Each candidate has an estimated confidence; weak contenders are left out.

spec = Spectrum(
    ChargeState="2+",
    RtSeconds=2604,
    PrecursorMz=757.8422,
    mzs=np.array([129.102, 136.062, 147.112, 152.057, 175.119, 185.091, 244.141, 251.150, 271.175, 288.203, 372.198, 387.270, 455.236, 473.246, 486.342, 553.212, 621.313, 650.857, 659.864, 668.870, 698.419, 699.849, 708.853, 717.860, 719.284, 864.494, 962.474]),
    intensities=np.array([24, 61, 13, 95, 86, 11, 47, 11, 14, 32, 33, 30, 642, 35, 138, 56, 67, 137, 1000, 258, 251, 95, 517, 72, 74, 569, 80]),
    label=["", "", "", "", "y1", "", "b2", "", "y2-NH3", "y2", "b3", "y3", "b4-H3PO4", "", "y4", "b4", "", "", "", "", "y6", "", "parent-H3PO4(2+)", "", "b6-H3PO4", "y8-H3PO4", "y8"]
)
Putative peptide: SRQT[+79.9663]PS[+79.9663]PDVVLR
Probability: 99%
Backbone bonds with an ion: 8 of 11
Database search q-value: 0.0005
Taxon: Homo sapiens
Observed mass: 1513.670 Da
Order not fixed by the main ion series: S1-R2, P5-S6, P7-D8

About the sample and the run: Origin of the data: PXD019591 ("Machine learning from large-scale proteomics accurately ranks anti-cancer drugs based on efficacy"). The sample was taken from Homo sapiens. Experimental condition: material: cancer cell line. Protease: trypsin. Run on Q Exactive Plus.